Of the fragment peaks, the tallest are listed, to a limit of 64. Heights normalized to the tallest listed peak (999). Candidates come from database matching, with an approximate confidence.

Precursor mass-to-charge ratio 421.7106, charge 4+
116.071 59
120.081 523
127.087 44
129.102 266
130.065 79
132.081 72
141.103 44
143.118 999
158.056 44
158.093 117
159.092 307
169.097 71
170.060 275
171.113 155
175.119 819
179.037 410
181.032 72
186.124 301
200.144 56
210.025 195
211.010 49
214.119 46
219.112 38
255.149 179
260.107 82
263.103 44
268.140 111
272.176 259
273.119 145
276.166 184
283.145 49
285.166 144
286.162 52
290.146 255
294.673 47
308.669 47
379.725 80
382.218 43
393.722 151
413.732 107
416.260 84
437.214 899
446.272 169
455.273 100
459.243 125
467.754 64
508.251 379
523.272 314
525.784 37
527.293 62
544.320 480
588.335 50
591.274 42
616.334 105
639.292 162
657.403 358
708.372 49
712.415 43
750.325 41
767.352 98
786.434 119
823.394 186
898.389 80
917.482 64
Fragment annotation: 120.081 is imm F; 143.118 is a2+; 158.093 is y1-NH3+; 171.113 is b2+; 175.119 is y1+; 219.112 is y3++; 260.107 is int. MQ; 263.103 is int. FD; 273.119 is y2-NH3+; 285.166 is int. QR; 290.146 is y2+; 382.218 is int. QRP; 393.722 is b7++; 437.214 is y3+; 455.273 is b4+; 459.243 is b8++; 508.251 is y4+; 523.272 is b9++; 591.274 is int. PPHMQ; 639.292 is y5+; 750.325 is y6-NH3+; 767.352 is y6+; 786.434 is b7+; 898.389 is y7+; 917.482 is b8+
Potential peptides:
1. GIQRPPHMQMAFDR 99%
Chemical formula: C72H114N24O19S2
Precursor mass error: -0.0 ppm
Intensity explained: 53%
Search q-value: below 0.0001
Stretches of unproven order: G1-I2, Q3-R4, P5-H7

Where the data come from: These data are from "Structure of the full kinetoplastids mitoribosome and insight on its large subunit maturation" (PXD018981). Organisms in this study: Leishmania tarentolae and Trypanosoma cruzi cruzi. The protein sample was treated with trypsin for digestion. Setup: Q Exactive, HCD.